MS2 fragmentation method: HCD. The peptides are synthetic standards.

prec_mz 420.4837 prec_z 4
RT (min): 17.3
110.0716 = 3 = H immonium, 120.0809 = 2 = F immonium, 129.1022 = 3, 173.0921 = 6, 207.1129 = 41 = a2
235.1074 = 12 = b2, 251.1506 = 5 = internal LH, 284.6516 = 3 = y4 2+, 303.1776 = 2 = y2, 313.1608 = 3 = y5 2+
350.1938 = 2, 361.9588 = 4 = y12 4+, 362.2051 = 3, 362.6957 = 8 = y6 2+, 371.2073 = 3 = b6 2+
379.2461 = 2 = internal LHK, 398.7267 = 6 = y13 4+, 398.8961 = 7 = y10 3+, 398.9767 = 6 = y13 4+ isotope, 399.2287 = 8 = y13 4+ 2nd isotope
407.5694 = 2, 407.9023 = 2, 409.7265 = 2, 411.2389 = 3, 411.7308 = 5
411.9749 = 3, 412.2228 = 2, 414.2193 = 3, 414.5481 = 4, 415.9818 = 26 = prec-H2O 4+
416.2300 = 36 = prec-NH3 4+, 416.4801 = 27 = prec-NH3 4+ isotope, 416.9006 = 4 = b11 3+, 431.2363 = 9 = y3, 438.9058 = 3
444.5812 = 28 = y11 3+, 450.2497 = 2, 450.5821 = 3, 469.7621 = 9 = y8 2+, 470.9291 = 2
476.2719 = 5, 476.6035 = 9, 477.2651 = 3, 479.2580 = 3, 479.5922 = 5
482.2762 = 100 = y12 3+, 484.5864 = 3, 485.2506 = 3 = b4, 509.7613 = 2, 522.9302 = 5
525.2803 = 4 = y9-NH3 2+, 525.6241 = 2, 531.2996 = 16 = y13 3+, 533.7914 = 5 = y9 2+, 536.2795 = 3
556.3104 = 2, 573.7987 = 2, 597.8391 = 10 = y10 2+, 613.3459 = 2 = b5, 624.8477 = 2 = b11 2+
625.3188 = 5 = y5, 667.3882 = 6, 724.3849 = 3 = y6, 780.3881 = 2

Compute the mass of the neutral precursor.
Applying (m/z − 1.00728) × 4 yields 1677.906 Da.

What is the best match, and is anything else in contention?
  SFLHKQTLVGHQQR - 0.99